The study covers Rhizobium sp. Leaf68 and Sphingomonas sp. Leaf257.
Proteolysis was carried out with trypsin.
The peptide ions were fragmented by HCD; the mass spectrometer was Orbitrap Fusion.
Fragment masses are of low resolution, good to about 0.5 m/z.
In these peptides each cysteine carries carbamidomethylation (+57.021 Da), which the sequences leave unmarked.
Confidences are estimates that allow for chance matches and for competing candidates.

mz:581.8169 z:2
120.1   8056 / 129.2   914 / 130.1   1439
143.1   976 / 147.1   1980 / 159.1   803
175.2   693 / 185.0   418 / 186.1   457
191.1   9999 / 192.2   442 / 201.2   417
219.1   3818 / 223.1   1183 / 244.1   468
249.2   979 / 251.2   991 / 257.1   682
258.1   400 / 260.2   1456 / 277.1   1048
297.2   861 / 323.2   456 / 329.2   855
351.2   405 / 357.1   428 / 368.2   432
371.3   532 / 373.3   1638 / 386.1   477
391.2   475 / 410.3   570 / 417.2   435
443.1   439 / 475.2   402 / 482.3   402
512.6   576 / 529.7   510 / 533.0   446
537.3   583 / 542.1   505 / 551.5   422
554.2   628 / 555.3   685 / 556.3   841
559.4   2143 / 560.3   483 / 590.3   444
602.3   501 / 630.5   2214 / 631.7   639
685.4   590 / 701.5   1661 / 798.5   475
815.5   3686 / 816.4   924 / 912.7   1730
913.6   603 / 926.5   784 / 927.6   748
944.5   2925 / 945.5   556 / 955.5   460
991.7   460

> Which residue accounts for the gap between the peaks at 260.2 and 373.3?
The observed gap, 113.1, agrees with the residue mass of leucine or isoleucine (L/I), 113.1.

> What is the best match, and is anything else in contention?
AFENAAWLLK 99%

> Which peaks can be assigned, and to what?
y_1 = 147.1 | y_2 = 260.2 | y_3 = 373.3 | y_4 = 559.4 | y_5 = 630.5 | y_6 = 701.5 | y_6++ = 351.2 | y_7 = 815.5 | y_8 = 944.5 | b_2 = 219.1 | y_1-NH3 = 130.1 | y_7-NH3 = 798.5 | y_8-H2O = 926.5 | b_2-H2O = 201.2 | a_2 = 191.1 | Imm-F = 120.1 | Imm-W = 159.1 | y_4 isotope = 560.3 | y_7 isotope = 816.4 | y_8 isotope = 945.5